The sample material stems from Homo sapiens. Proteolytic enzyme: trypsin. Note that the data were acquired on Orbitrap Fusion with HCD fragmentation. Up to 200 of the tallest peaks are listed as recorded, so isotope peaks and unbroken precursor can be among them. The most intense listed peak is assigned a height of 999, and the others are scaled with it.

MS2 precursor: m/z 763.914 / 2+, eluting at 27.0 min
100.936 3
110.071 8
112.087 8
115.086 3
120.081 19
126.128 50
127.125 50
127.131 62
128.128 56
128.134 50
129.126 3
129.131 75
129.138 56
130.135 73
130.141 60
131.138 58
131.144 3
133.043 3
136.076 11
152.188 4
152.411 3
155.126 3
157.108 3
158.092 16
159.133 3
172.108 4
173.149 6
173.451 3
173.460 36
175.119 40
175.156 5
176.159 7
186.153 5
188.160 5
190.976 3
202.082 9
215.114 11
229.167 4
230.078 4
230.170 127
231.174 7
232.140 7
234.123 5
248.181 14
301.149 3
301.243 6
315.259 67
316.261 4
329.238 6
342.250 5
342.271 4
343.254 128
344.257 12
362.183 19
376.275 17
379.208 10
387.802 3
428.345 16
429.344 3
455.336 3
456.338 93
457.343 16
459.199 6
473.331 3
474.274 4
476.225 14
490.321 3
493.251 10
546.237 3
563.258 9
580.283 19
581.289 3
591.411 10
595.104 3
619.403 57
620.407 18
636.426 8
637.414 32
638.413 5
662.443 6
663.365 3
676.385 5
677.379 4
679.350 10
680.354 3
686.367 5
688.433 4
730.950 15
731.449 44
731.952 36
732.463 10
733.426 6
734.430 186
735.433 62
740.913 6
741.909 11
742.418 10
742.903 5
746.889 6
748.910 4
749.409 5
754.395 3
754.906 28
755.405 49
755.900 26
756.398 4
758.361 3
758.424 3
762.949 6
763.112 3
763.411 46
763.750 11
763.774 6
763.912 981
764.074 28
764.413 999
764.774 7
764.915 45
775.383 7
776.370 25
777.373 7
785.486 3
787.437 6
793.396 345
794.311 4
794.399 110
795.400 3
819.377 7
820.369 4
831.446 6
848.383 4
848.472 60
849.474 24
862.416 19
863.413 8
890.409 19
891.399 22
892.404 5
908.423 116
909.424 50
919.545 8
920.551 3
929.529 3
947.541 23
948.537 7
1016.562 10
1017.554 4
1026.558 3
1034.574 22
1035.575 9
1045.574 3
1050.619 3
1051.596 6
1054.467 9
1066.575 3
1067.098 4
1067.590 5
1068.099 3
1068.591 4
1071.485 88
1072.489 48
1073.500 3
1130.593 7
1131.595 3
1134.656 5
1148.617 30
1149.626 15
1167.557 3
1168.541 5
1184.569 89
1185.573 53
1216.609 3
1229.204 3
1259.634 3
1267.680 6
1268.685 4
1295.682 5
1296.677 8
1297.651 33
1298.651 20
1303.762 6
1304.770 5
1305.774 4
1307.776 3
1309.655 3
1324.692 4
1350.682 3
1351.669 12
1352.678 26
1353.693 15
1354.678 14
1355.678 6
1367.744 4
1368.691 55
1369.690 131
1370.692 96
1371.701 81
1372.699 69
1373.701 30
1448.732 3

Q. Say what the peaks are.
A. y1 +R = 175.12, y2 +G = 232.14, y3 +F = 379.21, y4 +N = 493.25, y5 +S = 580.28, y6 +V = 679.35, y7 +N = 793.40, y8 +N[Deamidated] = 908.42, y9 +Y = 1071.49, y10 +L = 1184.57, b1 +[TMT6plex]-L = 343.25, b2 +L = 456.34, b3 +Y = 619.40, b4 +N[Deamidated] = 734.43, b5 +N = 848.47, b6 +V = 947.54, b7 +S = 1034.57, b8 +N = 1148.62, b9 +F = 1295.68, y1-H2O = 157.11, y1-NH3 = 158.09, y2-NH3 = 215.11, y3-NH3 = 362.18, y4-NH3 = 476.23, y5-NH3 = 563.26, y7-H2O = 775.38, y7-NH3 = 776.37, y8-H2O = 890.41, y8-NH3 = 891.40, y9-NH3 = 1054.47, b5-NH3 = 831.45, b6-H2O = 929.53, b7-H2O = 1016.56, a1 = 315.26, a2 = 428.35, a3 = 591.41, a6 = 919.55, precursor-H2O++ = 754.91, precursor-NH3++ = 755.41, precursor++ = 763.91, int(SN) = 202.08, int(N[Deamidated]N) = 230.08, int(NVS) = 301.15, Imm-R-NH3 = 112.09, Imm-F = 120.08, Imm-Y = 136.08, whole tag = 230.17, reporter = 126.13, reporter = 127.13, reporter = 127.13, reporter = 128.13, reporter = 128.13, reporter = 129.13, reporter = 129.13, reporter = 129.14, reporter = 130.14, reporter = 130.14, reporter = 131.14, reporter = 131.14, whole tag iso1 = 231.17, a1 iso1 = 316.26, b1 iso1 = 344.26, a2 iso1 = 429.34, b2 iso1 = 457.34, y5 iso1 = 581.29, b3 iso1 = 620.41, y6 iso1 = 680.35, b4 iso1 = 735.43, precursor-NH3++ iso1 = 755.90, precursor-NH3++ iso2 = 756.40, precursor++ iso1 = 764.41, precursor++ iso2 = 764.92, y7-NH3 iso1 = 777.37, y7 iso1 = 794.40, y7 iso2 = 795.40, b5 iso1 = 849.47, y8-NH3 iso1 = 892.40, y8 iso1 = 909.42, a6 iso1 = 920.55, b6 iso1 = 948.54, b7 iso1 = 1035.58, y9 iso1 = 1072.49, y9 iso2 = 1073.50, b8 iso1 = 1149.63, y10 iso1 = 1185.57, b9 iso1 = 1296.68

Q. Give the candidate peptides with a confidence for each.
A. [TMT6plex]-LLYN[Deamidated]NVSNFGR, 0.99

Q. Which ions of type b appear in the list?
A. b1, b2, b3, b4, b5, b6, b7, b8 and b9.

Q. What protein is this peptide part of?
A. Clathrin heavy chain 1 (CLTC, Q00610), residues 1216 to 1226.

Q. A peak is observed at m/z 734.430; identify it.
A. The ion b4 gives the peak at m/z 734.430; it corresponds to the first 4 residues (LLYN), charge 1+.